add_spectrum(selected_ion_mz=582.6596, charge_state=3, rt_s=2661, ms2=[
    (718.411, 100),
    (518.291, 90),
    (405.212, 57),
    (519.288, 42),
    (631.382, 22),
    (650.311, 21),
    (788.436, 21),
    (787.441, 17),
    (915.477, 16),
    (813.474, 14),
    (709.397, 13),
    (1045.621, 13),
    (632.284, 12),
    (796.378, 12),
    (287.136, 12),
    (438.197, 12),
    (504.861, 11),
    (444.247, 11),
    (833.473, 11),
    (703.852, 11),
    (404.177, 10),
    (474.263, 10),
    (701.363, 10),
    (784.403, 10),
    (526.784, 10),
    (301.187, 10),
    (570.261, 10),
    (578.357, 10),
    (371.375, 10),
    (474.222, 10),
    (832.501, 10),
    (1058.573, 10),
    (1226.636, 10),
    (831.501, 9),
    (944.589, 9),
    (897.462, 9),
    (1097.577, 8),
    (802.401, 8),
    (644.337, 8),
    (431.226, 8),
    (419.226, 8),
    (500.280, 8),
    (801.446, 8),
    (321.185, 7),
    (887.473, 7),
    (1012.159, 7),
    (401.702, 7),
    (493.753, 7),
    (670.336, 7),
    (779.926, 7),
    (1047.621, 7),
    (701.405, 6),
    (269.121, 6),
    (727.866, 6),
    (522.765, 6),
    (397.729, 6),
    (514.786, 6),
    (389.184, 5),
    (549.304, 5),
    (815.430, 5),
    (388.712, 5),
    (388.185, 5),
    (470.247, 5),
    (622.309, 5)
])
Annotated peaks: {"405.212": "y3", "518.291": "y4", "631.382": "y5", "718.411": "y6", "831.501": "y7", "944.589": "y8", "1045.621": "y9", "709.397": "y12^2", "788.436": "y14^2", "802.401": "b8", "401.702": "b8^2", "915.477": "b9", "514.786": "b10^2", "287.136": "y2-NH3", "388.185": "y3-NH3", "500.280": "y4-H2O", "813.474": "y7-H2O", "578.357": "y10-H2O^2", "779.926": "y14-NH3^2", "897.462": "b9-H2O", "1097.577": "b11-H2O", "549.304": "b11-H2O^2", "474.222": "TDEK internal", "832.501": "y7+i"}
Candidate: GIGTDEKTLISILTER
Match probability: 0.99
Calculated mass: 1744.9571 Da
Error: -0.1 ppm
Matched intensity: 55%
From protein: Annexin A3 (ANXA3, A0AC11B6B5)
Position in protein: 33-48
Organism: Ovis aries
Measured neutral mass: 1744.957 Da
Stretches of unproven order: G1-I2, G3-T4, D5-K7, T14-R16

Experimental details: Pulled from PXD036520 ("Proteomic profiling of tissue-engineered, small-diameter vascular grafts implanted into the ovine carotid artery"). The biological source of the sample is Ovis aries. Peptides were generated by digestion with trypsin. Data acquired on timsTOF Pro.